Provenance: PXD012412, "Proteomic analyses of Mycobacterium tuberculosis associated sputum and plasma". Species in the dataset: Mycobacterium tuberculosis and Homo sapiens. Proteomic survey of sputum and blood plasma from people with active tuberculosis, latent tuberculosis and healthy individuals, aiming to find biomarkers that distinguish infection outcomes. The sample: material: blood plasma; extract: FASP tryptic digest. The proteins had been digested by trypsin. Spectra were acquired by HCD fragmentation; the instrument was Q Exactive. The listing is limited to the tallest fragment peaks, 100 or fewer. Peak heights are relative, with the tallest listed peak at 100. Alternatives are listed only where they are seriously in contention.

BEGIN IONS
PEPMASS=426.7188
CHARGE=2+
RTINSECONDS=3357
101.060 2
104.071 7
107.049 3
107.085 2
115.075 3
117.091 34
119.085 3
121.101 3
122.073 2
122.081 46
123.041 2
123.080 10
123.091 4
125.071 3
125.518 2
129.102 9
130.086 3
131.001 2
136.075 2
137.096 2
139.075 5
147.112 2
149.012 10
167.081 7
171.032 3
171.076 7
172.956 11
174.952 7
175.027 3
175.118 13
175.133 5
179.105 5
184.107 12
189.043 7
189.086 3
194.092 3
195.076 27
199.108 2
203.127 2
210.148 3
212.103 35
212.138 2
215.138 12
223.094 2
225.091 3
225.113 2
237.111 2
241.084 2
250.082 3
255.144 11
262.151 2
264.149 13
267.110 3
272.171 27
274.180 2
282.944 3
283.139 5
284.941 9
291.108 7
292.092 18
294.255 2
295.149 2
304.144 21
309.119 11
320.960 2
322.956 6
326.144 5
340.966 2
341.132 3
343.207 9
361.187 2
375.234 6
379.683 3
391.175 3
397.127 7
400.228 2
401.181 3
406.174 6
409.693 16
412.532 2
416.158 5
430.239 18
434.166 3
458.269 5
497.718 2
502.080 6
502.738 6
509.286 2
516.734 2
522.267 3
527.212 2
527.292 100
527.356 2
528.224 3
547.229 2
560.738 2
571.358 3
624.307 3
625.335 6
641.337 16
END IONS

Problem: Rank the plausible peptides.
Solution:
1. NPNPSAPR [near certain]

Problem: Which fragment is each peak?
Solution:
175.118  y1
184.107  a2
194.092  b2-H2O
195.076  b2-NH3
212.103  b2
255.144  y2-NH3
264.149  y5++
272.171  y2
309.119  b3-NH3
326.144  b3
343.207  y3
361.187  y7-NH3++
406.174  b4-NH3
430.239  y4
509.286  y5-H2O
527.292  y5
624.307  y6-NH3
641.337  y6